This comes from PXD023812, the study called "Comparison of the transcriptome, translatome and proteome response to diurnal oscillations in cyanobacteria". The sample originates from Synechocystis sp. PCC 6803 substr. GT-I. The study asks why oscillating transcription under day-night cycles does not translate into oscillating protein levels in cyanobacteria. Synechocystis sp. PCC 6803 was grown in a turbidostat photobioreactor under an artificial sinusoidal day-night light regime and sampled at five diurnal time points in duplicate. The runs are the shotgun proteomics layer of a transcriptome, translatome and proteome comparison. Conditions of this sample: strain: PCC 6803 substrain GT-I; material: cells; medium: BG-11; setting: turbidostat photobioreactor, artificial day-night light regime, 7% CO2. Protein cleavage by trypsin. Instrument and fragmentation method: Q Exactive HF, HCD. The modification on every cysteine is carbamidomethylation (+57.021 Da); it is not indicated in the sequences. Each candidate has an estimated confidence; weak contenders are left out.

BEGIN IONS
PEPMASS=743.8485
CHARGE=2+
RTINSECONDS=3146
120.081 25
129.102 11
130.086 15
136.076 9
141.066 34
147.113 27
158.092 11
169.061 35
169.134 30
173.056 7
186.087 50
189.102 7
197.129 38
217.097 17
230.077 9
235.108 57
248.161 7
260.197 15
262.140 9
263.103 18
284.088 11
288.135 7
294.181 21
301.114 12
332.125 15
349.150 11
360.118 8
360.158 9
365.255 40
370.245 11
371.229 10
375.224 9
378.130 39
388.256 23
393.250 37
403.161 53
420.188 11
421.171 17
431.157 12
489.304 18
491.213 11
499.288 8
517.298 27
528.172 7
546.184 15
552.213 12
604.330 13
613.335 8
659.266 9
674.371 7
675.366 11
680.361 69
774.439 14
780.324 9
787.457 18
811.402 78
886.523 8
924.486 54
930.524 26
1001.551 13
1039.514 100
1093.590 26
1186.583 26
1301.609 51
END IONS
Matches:
1) ANN[Deamidated]FDLMYEQIK [very high]
Formula: C66H99N15O22S
Monoisotopic mass: 1485.6810 Da
Cleavages seen: 10 of 11
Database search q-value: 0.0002
Organism: Synechocystis sp.
Residues the ladder does not order: A1-N2
Peak annotations: 147.113 -> y1 | 260.197 -> y2 | 388.256 -> y3 | 517.298 -> y4 | 680.361 -> y5 | 811.402 -> y6 | 924.486 -> y7 | 1039.514 -> y8 | 1186.583 -> y9 | 1301.609 -> y10 | 186.087 -> b2 | 301.114 -> b3 | 129.102 -> y1-H2O | 130.086 -> y1-NH3 | 370.245 -> y3-H2O | 371.229 -> y3-NH3 | 499.288 -> y4-H2O | 169.061 -> b2-NH3 | 284.088 -> b3-NH3 | 431.157 -> b4-NH3 | 546.184 -> b5-NH3 | 659.266 -> b6-NH3 | 158.092 -> a2 | 230.077 -> int NN[Deamidated] | 235.108 -> int N[Deamidated]F-CO | 263.103 -> int N[Deamidated]F | 360.158 -> int DLM | 378.130 -> int N[Deamidated]FD | 403.161 -> int YEQ-H2O | 421.171 -> int YEQ | 491.213 -> int N[Deamidated]FDL | 552.213 -> int MYEQ | 120.081 -> imm F | 136.076 -> imm Y